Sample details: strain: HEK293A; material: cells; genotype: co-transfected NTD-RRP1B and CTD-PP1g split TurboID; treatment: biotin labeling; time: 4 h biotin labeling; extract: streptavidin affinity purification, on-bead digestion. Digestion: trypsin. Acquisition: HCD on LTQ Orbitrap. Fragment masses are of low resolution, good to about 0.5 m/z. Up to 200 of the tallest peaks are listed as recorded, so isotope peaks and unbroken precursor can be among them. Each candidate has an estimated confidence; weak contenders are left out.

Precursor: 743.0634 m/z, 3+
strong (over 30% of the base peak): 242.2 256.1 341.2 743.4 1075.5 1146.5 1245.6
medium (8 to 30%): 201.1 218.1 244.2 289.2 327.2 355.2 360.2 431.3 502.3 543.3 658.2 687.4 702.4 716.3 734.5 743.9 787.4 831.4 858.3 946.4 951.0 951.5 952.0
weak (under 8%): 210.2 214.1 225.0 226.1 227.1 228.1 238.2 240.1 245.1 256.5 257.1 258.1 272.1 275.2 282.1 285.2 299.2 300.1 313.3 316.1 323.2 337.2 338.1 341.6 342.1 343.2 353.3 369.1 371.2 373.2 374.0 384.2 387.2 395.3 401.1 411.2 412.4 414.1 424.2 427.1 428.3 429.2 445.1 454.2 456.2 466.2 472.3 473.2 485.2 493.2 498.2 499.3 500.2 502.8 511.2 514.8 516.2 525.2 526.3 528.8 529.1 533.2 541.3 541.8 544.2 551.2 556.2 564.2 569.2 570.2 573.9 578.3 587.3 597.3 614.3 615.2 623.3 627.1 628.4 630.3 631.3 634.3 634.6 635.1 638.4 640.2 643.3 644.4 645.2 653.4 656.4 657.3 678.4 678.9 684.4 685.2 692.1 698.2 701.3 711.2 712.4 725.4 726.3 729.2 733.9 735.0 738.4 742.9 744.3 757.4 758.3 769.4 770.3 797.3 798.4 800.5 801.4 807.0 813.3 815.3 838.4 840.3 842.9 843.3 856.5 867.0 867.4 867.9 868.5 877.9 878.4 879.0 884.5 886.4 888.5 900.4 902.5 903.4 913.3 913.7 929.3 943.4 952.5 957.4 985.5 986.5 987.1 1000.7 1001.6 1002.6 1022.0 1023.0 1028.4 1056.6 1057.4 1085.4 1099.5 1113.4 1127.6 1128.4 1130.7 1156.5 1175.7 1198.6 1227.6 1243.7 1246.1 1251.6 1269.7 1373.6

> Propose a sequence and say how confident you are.
ALAAPAAEEKEEAREKMLAAK, probability 99%

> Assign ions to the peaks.
218.1 is y2 +AK, 289.2 is y3 +A, 533.2 is y5 +ML, 946.4 is y8 +REK, 1146.5 is y10 +EA, 702.4 is y12++ +KE, 831.4 is y14++ +EE, 951.5 is y17++ +PAA, 634.3 is y17+++, 658.2 is y18+++ +A, 256.1 is b3 +ALA, 327.2 is b4 +A, 424.2 is b5 +P, 201.1 is y2-NH3, 516.2 is y5-NH3